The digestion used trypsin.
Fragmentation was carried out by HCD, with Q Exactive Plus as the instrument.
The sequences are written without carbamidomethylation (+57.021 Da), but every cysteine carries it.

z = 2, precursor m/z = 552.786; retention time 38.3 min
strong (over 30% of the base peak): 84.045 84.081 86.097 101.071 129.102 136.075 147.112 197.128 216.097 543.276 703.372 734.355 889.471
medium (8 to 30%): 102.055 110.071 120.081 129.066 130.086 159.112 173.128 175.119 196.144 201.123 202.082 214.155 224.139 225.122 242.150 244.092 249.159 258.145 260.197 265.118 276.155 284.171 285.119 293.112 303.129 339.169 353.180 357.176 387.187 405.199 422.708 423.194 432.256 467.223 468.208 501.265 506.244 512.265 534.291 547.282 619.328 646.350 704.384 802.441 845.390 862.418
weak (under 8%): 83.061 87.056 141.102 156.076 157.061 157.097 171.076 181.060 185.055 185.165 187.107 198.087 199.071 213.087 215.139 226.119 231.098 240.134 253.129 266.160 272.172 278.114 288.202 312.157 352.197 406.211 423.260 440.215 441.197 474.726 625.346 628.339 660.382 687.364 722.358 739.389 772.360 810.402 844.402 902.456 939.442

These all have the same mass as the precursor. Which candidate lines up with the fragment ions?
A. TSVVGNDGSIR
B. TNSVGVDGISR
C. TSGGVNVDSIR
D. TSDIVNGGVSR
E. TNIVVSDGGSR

B: TNSVGVDGISR. b and y ions matched to peaks: 4 for A, 9 for B, 6 for C, 1 for D and 4 for E.

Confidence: almost certain
Peak identities: immonium L/I = 86.10; immonium N = 87.06; y1 = 175.12; b2-H2O = 198.09; b2-NH3 = 199.07; b2 = 216.10; int. GIS-H2O = 240.13; int. GIS = 258.15; b3-H2O = 285.12; b3 = 303.13; y4 = 432.26; y5 = 547.28; y6-H2O = 628.34; y6 = 646.35; y7 = 703.37; y8 = 802.44; y9 = 889.47
Probable co-eluting peptide: QLQDLTEEK, 2+, precursor 552.28. Ions: y1 = 147.11; b2 = 242.15; y2 = 276.16; y3 = 405.20; y4 = 506.24; y5 = 619.33; y6 = 734.36; y7 = 862.42